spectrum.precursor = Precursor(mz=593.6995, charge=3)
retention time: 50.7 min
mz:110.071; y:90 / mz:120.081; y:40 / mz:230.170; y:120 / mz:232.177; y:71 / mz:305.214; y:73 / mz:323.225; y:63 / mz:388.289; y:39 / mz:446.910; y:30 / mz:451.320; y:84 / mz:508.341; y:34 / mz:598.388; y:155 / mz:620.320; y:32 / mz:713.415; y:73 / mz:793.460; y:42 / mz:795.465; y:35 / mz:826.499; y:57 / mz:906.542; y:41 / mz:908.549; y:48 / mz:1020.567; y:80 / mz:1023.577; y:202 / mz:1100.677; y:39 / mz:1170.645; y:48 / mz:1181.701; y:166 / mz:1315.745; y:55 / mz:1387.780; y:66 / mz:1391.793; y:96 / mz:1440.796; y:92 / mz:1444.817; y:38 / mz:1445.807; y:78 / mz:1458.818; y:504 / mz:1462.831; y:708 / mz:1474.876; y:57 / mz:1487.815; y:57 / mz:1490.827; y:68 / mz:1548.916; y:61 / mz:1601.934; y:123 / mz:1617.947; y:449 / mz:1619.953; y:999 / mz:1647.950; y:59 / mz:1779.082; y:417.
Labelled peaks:
| m/z | ion |
|---|---|
| 120.081 | immonium F |
| 305.214 | intact tag |
| 451.320 | y1 |
| 598.388 | y2 |
| 713.415 | y3 |
| 826.499 | y4 |
| 1181.701 | b5 |
| 1779.082 | p |
Peptide: [TMTpro]-SEK[TMTpro]LDFK[TMTpro]
Estimated probability: 0.90
Formula: C63[13C]21H138N12[15N]6O22; Calculated mass: 1778.0760 Da; Error: +0.4 ppm; Intensity explained: 19%; Cleavages seen: 4 of 6; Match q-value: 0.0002; Precursor neutral mass: 1778.077 Da

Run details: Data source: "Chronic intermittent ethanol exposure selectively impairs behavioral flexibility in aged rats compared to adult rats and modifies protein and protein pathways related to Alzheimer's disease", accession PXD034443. The origin of the sample is Rattus norvegicus. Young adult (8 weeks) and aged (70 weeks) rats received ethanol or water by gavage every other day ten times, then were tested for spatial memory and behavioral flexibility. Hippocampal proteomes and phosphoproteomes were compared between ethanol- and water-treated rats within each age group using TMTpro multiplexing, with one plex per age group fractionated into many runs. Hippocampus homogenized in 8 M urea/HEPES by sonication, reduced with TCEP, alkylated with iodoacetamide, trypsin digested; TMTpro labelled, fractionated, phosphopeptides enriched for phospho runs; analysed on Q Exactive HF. Experimental condition: material: hippocampus; time: aged (70 weeks old at start); tmt mix: ethanol gavage and water gavage rats; fraction: 8. The digestion used trypsin. Data were collected on Q Exactive HF.